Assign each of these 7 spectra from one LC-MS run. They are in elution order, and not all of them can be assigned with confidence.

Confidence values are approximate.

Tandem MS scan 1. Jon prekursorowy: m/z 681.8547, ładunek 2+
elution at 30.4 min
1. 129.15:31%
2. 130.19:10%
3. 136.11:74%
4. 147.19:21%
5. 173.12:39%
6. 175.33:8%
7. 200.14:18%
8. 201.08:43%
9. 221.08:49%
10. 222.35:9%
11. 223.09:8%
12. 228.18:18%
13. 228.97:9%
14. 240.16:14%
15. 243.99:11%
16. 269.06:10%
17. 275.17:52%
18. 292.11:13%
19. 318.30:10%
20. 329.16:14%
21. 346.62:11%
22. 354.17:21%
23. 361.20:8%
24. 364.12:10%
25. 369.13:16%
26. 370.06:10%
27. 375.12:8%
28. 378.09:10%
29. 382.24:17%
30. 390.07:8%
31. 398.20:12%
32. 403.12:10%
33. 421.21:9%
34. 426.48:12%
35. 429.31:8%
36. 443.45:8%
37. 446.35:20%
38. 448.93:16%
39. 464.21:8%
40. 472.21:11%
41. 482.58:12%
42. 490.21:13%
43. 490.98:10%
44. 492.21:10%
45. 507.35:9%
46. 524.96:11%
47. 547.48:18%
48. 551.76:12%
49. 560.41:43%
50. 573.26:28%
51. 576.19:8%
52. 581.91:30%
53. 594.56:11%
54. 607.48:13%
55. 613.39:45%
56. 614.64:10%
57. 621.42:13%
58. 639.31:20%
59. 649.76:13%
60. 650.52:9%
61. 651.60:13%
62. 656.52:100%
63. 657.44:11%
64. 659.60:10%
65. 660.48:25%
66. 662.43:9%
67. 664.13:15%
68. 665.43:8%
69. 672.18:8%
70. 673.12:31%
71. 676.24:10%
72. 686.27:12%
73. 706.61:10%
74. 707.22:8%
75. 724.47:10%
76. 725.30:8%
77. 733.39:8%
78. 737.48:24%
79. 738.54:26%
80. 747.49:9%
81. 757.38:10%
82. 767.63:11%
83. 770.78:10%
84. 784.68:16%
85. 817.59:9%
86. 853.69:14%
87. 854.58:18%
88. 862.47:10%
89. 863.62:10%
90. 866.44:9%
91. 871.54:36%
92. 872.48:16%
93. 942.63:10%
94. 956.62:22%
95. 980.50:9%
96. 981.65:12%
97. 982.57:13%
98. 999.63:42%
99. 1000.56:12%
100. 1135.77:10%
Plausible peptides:
  AEYGASQPLK(carb)GAK - 0.90
Mass error: +0.7 ppm
Intensity explained: 39%
Bond coverage: 9 of 12
Matched peaks: 129.15 -> y1-H2O, 136.11 -> immonium Y, 147.19 -> y1, 173.12 -> a2, 201.08 -> b2, 275.17 -> y3, 364.12 -> b3, 421.21 -> b4, 429.31 -> y4-NH3, 446.35 -> y4, 581.91 -> y11++, 656.52 -> y6, 657.44 -> y6 isotope, 673.12 -> p-H2O++, 784.68 -> y7, 854.58 -> y8-NH3, 871.54 -> y8, 872.48 -> y8 isotope, 942.63 -> y9, 981.65 -> y10-H2O, 982.57 -> y10-NH3, 999.63 -> y10, 1000.56 -> y10 isotope

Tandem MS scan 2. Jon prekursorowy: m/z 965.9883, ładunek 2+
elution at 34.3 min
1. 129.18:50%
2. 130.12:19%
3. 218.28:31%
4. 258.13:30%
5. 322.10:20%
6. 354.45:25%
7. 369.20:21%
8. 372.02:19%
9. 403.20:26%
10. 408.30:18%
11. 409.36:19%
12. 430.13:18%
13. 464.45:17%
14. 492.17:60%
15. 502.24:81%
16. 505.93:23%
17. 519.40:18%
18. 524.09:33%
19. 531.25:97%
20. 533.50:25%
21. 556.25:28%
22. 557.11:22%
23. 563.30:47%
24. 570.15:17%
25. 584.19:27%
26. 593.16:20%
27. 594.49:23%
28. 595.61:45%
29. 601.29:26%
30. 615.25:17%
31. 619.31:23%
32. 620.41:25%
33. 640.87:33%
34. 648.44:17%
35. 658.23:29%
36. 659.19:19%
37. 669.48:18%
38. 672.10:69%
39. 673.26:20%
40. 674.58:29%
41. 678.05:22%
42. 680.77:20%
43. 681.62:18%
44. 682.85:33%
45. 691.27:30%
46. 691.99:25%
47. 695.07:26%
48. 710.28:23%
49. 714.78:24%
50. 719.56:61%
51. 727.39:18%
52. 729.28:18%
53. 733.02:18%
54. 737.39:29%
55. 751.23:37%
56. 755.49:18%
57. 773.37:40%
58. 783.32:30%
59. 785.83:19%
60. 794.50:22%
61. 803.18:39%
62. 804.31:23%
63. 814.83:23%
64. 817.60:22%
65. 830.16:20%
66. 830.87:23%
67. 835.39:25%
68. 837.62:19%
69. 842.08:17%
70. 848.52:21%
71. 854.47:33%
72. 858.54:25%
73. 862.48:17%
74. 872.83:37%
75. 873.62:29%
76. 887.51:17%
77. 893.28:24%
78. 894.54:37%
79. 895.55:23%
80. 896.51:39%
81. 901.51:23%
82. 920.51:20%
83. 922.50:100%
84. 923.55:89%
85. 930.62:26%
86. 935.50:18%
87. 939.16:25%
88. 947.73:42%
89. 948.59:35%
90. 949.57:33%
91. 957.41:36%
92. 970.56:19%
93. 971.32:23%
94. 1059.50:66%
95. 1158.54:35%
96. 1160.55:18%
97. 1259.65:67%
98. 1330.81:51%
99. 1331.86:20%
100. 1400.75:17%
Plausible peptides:
  (cam)-GGKSDVATVELGTQPTDAK - 0.60
  another sequence or form - 0.40
Matched peaks: 129.18 -> y1-H2O, 218.28 -> y2, 369.20 -> b4-H2O, 502.24 -> b5, 531.25 -> y5, 584.19 -> b6-NH3, 601.29 -> b6, 773.37 -> b8, 854.47 -> b9-H2O, 930.62 -> y9, 1059.50 -> y10, 1158.54 -> y11, 1259.65 -> y12, 1330.81 -> y13, 1331.86 -> y13 isotope, 1400.75 -> b14

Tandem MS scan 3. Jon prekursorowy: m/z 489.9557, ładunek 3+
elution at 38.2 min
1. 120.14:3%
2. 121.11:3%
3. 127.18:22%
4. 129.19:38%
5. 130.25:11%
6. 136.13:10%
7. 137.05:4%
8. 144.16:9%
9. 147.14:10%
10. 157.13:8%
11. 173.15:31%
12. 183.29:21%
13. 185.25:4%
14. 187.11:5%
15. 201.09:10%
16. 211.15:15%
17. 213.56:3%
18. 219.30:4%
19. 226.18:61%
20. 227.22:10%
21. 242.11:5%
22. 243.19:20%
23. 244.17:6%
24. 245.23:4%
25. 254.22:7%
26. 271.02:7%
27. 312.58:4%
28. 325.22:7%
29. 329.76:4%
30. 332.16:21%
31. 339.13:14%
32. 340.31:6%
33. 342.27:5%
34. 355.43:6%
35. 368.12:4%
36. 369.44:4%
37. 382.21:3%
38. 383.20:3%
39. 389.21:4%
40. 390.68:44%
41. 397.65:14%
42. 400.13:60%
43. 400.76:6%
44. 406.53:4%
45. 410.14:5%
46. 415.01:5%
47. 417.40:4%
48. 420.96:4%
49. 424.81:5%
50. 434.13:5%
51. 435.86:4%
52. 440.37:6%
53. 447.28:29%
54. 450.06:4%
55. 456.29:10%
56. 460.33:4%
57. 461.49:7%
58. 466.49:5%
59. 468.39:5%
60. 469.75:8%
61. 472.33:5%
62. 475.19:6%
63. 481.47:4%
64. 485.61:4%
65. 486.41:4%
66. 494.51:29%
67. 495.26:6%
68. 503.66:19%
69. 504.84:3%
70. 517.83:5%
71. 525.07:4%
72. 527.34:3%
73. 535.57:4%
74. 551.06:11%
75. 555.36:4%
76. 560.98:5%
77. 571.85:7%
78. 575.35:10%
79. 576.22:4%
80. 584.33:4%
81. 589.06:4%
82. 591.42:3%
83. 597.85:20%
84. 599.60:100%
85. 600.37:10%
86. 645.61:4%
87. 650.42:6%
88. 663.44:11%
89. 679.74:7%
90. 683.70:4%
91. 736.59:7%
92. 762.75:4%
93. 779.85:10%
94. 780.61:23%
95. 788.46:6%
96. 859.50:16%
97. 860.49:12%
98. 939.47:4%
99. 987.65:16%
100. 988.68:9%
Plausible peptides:
  K(carb)VPLKANVDEAIK - 0.70
  (carb)-KVPLKANVDEAIK - 0.10
  another sequence or form - 0.20
Same sequence; the site is what is uncertain.
Matched peaks for the leading candidate: 129.19 -> y1-H2O, 136.13 -> b2++, 144.16 -> a1, 147.14 -> y1, 243.19 -> a2 or y2-NH3, 397.65 -> b7++, 400.13 -> y11+++, 447.28 -> b8++, 460.33 -> y4, 494.51 -> y9++, 551.06 -> y10++, 575.35 -> y5, 576.22 -> y5 isotope, 599.60 -> y11++, 788.46 -> y7, 859.50 -> y8, 987.65 -> y9, 988.68 -> y9 isotope

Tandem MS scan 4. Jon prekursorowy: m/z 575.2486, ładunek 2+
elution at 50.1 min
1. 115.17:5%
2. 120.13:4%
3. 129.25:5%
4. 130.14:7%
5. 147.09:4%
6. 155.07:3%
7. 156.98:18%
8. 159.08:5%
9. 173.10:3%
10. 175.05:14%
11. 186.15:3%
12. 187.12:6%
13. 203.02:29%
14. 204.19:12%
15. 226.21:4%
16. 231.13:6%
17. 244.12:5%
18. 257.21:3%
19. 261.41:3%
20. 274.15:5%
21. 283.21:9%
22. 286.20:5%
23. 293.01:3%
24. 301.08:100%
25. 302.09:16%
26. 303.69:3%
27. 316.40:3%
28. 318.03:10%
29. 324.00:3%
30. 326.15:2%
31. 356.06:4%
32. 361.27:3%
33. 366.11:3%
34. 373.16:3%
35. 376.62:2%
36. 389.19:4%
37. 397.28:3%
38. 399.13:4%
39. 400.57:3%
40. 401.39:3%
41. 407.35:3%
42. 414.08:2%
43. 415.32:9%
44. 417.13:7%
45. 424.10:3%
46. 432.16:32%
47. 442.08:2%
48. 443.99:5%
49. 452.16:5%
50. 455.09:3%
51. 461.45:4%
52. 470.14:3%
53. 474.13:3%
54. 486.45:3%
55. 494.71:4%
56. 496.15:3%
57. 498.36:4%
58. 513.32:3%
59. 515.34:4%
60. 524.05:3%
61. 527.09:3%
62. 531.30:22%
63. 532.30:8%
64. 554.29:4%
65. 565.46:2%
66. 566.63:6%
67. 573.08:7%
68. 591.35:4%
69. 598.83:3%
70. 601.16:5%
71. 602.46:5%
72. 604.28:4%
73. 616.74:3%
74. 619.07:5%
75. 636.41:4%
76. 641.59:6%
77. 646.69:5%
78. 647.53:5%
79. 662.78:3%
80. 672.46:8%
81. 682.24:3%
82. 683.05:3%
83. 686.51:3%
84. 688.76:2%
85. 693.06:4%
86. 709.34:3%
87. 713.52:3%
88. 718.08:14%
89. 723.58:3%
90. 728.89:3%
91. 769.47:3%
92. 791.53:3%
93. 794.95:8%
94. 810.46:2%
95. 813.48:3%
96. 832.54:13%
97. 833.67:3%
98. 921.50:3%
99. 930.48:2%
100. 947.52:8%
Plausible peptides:
  SDDN(deam)WVMPGK - 0.85
  another sequence or form - 0.15
Mass error: +1.6 ppm
Intensity explained: 46%
Bond coverage: 6 of 9
Matched peaks: 147.09 -> y1, 159.08 -> immonium W, 175.05 -> a2, 203.02 -> b2, 283.21 -> y3-H2O, 301.08 -> y3, 318.03 -> b3, 415.32 -> b4-H2O or y4-NH3, 432.16 -> y4, 531.30 -> y5, 532.30 -> y5 isotope, 601.16 -> b5-H2O, 619.07 -> b5, 718.08 -> b6, 832.54 -> y7, 833.67 -> y7 isotope, 947.52 -> y8

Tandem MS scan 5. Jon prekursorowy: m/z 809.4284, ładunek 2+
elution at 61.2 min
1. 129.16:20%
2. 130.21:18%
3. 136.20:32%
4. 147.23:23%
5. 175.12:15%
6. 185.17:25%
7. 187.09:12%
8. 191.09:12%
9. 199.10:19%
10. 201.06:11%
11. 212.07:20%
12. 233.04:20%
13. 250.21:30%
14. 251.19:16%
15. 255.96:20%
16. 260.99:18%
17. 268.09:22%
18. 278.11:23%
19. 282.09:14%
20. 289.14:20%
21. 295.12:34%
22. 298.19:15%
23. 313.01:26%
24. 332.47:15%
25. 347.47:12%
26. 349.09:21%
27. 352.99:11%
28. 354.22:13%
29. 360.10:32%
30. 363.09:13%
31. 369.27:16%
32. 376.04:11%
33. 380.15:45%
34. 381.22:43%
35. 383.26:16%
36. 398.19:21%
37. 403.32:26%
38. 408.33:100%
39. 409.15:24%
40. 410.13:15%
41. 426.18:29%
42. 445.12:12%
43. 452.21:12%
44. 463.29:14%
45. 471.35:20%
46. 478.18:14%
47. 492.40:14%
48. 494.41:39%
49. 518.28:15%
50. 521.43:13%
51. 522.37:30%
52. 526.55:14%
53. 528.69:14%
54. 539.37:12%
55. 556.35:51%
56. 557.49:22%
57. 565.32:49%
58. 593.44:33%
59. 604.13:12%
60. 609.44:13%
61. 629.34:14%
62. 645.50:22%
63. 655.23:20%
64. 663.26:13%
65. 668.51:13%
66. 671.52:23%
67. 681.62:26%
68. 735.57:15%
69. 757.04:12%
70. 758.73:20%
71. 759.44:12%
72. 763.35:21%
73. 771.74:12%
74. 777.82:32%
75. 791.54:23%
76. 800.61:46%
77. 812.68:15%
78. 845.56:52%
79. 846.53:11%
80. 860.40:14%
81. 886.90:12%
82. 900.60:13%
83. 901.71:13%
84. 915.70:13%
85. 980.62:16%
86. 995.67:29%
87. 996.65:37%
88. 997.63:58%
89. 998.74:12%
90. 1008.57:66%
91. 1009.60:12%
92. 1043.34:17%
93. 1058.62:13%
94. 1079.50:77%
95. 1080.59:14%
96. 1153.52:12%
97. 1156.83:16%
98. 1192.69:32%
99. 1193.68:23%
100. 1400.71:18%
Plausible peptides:
  (cam)-GPTLLAYSSDPVAAAK - 0.50
  another sequence or form - 0.50
Matched peaks: 129.16 -> y1-H2O, 136.20 -> immonium Y, 147.23 -> y1, 212.07 -> b2, 289.14 -> y3, 295.12 -> b3-H2O, 313.01 -> b3, 360.10 -> y4, 380.15 -> y8++, 398.19 -> a4, 408.33 -> b4-H2O, 409.15 -> b4-H2O isotope, 426.18 -> b4, 521.43 -> b5-H2O, 539.37 -> b5, 556.35 -> y6, 557.49 -> y6 isotope, 671.52 -> y7, 800.61 -> p-H2O++, 845.56 -> y9, 846.53 -> y9 isotope, 860.40 -> b8, 1008.57 -> y10, 1009.60 -> y10 isotope, 1079.50 -> y11, 1080.59 -> y11 isotope, 1192.69 -> y12, 1193.68 -> y12 isotope, 1400.71 -> b14

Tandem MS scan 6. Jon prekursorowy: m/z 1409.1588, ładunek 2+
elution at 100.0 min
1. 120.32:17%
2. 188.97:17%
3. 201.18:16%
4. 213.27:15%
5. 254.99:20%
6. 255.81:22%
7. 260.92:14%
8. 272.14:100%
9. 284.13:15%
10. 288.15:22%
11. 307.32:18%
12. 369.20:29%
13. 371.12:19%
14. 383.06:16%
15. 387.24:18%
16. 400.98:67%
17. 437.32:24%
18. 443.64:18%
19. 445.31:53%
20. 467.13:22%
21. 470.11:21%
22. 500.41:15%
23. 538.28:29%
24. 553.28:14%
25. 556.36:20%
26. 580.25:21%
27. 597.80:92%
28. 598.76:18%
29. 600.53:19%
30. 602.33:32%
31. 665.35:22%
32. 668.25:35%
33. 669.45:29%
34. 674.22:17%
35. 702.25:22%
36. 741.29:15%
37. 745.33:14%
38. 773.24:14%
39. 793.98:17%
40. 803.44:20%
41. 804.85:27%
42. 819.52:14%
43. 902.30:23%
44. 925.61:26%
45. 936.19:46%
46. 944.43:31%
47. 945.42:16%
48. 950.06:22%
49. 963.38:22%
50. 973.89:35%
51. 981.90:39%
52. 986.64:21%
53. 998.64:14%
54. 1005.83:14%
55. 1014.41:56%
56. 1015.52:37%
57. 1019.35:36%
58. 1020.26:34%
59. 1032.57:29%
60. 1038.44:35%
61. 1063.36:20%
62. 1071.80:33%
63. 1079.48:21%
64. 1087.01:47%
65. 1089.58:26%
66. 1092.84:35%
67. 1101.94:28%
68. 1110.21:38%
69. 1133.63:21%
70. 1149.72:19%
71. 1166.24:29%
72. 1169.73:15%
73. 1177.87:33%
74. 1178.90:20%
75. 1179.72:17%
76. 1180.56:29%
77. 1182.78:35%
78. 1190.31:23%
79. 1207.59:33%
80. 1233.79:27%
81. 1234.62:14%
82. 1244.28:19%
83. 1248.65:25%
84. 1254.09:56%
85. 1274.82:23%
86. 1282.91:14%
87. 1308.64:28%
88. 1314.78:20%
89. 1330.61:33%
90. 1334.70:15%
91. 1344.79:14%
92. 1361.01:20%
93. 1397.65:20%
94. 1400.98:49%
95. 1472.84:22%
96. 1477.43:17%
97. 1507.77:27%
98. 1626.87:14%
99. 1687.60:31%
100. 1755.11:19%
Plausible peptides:
  ITGETVFSDLQTEFAYAC(cam)DAPVEPR picked at isotope +1 - 0.90
Intensity explained: 15%
Bond coverage: 5 of 24
Matched peaks: 272.14 -> y2 or b3, 383.06 -> b4-H2O, 400.98 -> b4 or y3, 500.41 -> y4, 580.25 -> y5-NH3, 668.25 -> y6, 1014.41 -> y9, 1015.52 -> y9 isotope, 1063.36 -> b10, 1248.65 -> y11

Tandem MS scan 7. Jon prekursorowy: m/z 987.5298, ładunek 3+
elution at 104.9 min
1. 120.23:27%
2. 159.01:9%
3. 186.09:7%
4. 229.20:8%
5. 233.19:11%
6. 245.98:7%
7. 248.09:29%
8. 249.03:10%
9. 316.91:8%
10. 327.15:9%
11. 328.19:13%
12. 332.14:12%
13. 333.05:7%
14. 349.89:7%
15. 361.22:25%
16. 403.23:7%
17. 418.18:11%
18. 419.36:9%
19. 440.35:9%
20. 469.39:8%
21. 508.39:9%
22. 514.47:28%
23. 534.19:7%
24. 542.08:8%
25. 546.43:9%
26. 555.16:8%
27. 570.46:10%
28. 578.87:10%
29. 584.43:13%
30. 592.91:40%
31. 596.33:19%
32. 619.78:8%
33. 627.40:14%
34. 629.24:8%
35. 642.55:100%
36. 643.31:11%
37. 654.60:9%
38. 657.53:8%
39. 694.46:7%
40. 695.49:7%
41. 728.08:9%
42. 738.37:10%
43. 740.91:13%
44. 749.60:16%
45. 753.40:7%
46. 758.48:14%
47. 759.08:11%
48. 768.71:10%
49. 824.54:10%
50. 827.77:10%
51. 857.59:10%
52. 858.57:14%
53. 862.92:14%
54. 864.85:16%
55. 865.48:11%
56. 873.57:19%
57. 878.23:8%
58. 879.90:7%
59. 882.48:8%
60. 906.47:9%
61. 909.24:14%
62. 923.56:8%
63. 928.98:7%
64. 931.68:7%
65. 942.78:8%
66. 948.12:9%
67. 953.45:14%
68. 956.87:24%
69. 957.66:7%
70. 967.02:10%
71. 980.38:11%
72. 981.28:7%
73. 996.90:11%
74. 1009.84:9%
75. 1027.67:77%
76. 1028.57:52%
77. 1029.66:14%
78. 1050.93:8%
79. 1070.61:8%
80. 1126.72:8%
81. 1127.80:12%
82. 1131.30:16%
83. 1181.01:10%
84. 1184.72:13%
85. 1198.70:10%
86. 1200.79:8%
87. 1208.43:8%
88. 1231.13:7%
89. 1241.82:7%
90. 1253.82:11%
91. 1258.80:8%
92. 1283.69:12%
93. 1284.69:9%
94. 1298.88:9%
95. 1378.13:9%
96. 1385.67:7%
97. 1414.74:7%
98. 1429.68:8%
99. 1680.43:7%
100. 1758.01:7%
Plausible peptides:
  (carb)-GFLGKPTLVNNVMTFTAVPYILEHGAK - 0.75
  another sequence or form - 0.25
Matched peaks: 120.23 -> immonium F, 248.09 -> b2, 361.22 -> b3, 418.18 -> b4, 514.47 -> y9++, 546.43 -> b5, 592.91 -> b11++, 642.55 -> b12++, 758.48 -> b14++, 857.59 -> b8, 873.57 -> b16-H2O++, 882.48 -> b16++, 909.24 -> b17-H2O++ or b25-H2O+++, 1027.67 -> y9, 1028.57 -> y9 isotope, 1070.61 -> b10, 1126.72 -> y10, 1184.72 -> b11, 1208.43 -> y22++, 1283.69 -> b12, 1284.69 -> b12 isotope, 1298.88 -> y12, 1414.74 -> b13

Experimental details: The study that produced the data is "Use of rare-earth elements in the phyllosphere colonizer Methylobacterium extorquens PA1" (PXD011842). Organism: Methylorubrum extorquens PA1. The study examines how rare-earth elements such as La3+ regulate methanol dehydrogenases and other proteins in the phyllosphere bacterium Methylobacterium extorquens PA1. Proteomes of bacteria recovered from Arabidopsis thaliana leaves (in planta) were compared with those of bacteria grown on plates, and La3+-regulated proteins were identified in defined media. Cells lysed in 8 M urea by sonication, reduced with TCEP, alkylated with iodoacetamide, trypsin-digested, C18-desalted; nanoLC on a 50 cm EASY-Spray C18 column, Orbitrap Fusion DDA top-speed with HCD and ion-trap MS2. Experimental condition: strain: PA1; material: bacterial cells. Enzyme: trypsin. Instrument: Orbitrap Fusion (fragmentation by HCD). MS2 resolution: low (0.5 m/z tolerance).